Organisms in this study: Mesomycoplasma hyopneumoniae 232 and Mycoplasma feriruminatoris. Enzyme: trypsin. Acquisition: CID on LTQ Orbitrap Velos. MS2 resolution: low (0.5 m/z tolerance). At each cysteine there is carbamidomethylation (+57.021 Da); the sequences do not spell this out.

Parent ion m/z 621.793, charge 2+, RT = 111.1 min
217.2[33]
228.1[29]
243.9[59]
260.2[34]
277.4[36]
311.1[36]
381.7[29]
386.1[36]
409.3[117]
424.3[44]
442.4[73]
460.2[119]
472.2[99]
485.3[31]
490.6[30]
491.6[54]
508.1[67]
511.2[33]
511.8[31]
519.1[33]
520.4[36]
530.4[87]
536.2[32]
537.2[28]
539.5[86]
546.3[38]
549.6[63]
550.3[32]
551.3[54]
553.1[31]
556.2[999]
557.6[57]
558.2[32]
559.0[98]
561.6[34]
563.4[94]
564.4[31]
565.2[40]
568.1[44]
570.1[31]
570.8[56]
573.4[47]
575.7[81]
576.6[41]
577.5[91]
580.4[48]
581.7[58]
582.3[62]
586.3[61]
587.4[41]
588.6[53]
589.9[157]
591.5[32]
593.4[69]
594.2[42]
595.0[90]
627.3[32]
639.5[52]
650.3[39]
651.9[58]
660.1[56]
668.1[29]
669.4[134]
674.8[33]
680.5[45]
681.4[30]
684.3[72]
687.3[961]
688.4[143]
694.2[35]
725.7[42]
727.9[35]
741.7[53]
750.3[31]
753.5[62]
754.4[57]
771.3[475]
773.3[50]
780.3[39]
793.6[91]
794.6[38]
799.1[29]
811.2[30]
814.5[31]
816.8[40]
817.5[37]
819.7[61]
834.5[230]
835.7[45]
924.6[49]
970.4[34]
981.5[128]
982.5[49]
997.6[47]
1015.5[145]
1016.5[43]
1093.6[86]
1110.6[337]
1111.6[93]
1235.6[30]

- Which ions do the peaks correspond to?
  {"b2": 228.1, "y3": 409.3, "b4": 472.2, "y4": 556.2, "b6-H2O": 669.4, "y5": 684.3, "b6": 687.3, "b6 13C": 688.4, "y6": 771.3, "b7-NH3": 817.5, "b7": 834.5, "b8": 981.5, "b8 13C": 982.5, "y8-H2O": 997.6, "y8": 1015.5, "y8 13C": 1016.5, "b9-NH3": 1093.6, "b9": 1110.6, "b9 13C": 1111.6}

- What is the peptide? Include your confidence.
  NLPFSQFFEN
Chance of being right: 0.99
Lower-ranked matches: none found

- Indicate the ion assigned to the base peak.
  m/z 556.2 = y4; the last 4 residues (FFEN), charge 1+.

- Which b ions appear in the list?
  b2, b4, b6, b7, b8 and b9.

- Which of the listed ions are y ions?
  y3, y4, y5, y6 and y8.

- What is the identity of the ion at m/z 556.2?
  m/z 556.2 corresponds to y4, i.e. the last 4 residues (FFEN), charge 1+.